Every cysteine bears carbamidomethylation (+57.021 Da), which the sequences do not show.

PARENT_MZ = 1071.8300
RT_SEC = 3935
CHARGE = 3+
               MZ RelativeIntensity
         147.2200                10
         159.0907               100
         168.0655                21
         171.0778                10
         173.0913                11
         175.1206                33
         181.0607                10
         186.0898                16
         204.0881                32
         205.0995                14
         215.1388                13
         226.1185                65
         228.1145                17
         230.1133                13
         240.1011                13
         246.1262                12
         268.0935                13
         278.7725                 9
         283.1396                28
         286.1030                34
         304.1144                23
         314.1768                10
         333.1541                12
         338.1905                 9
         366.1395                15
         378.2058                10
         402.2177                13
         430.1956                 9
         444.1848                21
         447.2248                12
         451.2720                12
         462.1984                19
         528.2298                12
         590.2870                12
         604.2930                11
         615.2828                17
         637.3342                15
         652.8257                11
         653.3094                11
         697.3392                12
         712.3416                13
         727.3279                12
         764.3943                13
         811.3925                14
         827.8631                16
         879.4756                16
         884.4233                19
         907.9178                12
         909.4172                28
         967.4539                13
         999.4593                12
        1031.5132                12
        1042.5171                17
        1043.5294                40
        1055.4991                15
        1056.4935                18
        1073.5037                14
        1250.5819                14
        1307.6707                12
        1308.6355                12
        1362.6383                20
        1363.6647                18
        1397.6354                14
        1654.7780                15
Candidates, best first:
- ESSWPQGFGQLTQLGM(ox)E(me)QHYELGEYIR, 0.35
- other, 0.65
Assigned peaks: y1 (175.12), y3 (451.27), y5 (637.33), y8 (1042.52), y9++ (590.29), y13 (1654.78), y14++ (884.42), y17++ (1055.50), y23++ (1362.64), b3 (304.11), b3-H2O (286.10), PQG internal (283.14), QGF internal (333.15), immonium W (159.09)

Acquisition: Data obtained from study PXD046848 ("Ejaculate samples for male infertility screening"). The specimen is from Homo sapiens. Experimental condition: material: whole ejaculate; clinical group: healthy normozoospermic fertile. Digestion of the proteins employed trypsin. The mass spectrometer used for acquisition was Q Exactive HF.